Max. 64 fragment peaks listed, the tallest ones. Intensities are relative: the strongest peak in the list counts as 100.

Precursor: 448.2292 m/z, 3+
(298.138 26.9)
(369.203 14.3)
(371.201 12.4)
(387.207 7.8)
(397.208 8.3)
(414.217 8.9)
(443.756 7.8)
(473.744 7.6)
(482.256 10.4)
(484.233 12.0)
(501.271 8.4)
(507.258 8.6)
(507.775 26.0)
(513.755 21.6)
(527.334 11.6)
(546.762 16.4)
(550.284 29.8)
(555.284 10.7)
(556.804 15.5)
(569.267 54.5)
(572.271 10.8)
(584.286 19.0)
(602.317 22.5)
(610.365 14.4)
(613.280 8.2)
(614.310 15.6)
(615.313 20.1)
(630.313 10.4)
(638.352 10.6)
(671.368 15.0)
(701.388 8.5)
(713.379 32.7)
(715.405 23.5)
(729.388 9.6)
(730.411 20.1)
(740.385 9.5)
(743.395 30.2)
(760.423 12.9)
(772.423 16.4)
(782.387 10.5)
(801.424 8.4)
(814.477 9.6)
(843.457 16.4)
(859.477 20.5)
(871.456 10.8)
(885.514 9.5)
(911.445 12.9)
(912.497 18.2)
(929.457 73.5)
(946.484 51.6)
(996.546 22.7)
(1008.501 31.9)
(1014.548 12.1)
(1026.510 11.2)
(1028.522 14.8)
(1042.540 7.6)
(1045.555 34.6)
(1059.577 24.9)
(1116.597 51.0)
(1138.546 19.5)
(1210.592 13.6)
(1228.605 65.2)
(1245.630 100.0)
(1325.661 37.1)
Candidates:
  PEAVSEKREIQG (prob. 0.99)
Theoretical neutral mass: 1341.6888 Da | Mass error: -17.2 ppm | Residues whose order the peaks leave open: R8-E9, I10-G12
Marked peaks:
- b3, 298.138
- a4, 369.203
- b4, 397.208
- y8++, 473.744
- b5, 484.233
- int(SEKR), 501.271
- b9++, 513.755
- y10-NH3++, 550.284
- y5, 602.317
- b6, 613.280
- y11-H2O++, 614.310
- y6-NH3, 713.379
- y6, 730.411
- y7, 859.477
- y8-NH3, 929.457
- y8, 946.484
- b9-H2O, 1008.501
- b9, 1026.510
- y9-NH3, 1028.522
- y9, 1045.555
- y10, 1116.597
- y11-NH3, 1228.605
- y11, 1245.630

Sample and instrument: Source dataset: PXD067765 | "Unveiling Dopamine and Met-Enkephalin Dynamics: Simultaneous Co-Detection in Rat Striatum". The sample under study is from Rattus norvegicus. Fast-scan cyclic voltammetry at carbon microelectrodes was used to co-detect dopamine and met-enkephalin release in rat striatal slices under electrical stimulation of varying parameters. Peptides released from slices were captured on C18 microbeads and analysed by mass spectrometry to validate the enkephalin signals. Conditions of this sample: material: striatal slice releasate; extract: C18 microbead capture. Measurement was carried out with no protease digestion. MS instrument: timsTOF Pro 2.